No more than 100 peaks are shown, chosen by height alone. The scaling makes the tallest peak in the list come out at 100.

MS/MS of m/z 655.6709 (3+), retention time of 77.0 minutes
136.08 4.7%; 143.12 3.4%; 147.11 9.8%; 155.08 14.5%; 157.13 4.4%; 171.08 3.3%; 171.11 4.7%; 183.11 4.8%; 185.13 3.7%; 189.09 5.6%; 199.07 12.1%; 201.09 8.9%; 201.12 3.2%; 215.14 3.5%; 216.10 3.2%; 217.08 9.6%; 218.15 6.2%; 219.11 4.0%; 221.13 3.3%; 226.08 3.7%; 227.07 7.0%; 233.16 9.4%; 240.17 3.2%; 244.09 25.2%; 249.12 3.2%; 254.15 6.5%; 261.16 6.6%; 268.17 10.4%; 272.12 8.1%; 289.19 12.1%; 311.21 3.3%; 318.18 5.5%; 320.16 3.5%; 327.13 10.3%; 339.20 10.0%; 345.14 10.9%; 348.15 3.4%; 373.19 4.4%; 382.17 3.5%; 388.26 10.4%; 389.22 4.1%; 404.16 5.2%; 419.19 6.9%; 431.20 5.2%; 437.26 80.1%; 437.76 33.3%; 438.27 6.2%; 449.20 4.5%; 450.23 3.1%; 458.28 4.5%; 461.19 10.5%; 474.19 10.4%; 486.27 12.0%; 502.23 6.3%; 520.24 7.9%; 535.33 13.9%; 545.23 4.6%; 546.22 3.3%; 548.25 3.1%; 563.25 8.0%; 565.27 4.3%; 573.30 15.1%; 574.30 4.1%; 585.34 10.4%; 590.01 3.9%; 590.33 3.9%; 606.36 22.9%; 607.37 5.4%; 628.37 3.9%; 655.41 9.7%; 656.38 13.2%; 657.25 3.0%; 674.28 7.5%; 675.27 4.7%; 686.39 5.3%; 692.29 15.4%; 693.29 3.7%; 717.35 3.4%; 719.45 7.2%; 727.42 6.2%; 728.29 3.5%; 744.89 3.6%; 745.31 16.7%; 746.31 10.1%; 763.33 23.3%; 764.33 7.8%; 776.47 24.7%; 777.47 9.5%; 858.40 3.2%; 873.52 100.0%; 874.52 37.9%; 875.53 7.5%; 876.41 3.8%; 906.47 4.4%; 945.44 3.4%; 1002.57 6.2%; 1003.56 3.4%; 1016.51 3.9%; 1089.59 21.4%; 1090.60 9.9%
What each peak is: 143.12 = int. GL-CO, 147.11 = y1, 155.08 = int. PG, 157.13 = int. AI-CO, 171.11 = int. GL, 185.13 = int. AI, 189.09 = int. SE-CO, 199.07 = int. SE-H2O, 201.09 = int. AE, 201.12 = y2-NH3, 216.10 = a2, 217.08 = int. SE, 218.15 = y2, 219.11 = int. FA, 221.13 = int. TF-CO, 226.08 = b2-H2O, 227.07 = b2-NH3, 244.09 = b2, 249.12 = int. TF, 268.17 = y5(2+), 272.12 = int. AEA, 289.19 = y3, 318.18 = int. AFV, 320.16 = int. TFA, 327.13 = b3-H2O, 339.20 = int. PGLA, 345.14 = b3, 348.15 = int. FAE, 388.26 = y4, 389.22 = int. GLAF, 419.19 = int. FAEA, 437.26 = y9(2+), 437.76 = y9(2+)+i, 438.27 = y9(2+)+2i, 449.20 = int. TFAE, 474.19 = b4-H2O, 486.27 = int. PGLAF, 535.33 = y5, 545.23 = b5-H2O, 546.22 = b5-NH3, 563.25 = b5, 585.34 = int. PGLAFV, 606.36 = y6, 674.28 = b6-H2O, 675.27 = b6-NH3, 692.29 = b6, 693.29 = b6+i, 719.45 = y7, 745.31 = b7-H2O, 746.31 = b7-H2O+i, 763.33 = b7, 764.33 = b7+i, 776.47 = y8, 777.47 = y8+i, 858.40 = b8-H2O, 873.52 = y9, 874.52 = y9+i, 875.53 = y9+2i, 876.41 = b8, 945.44 = b9-H2O, 1002.57 = y10, 1089.59 = y11, 1090.60 = y11+i
Candidates: {"DQTFAEAISEPGLAFVAAK": "almost certain, 99%"}
Mods: none
Calculated monoisotopic mass: 1963.9891 Da
Mass error: +0.9 ppm
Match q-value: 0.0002
Stretches of unproven order: D1-Q2, F4-A5

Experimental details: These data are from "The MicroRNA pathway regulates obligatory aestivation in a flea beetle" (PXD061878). Sample species: Psylliodes chrysocephalus. Sample conditions: material: whole body, adult females (pool of 4). Protein cleavage by trypsin. The fragmentation method was HCD, and the measurements were made on Q Exactive.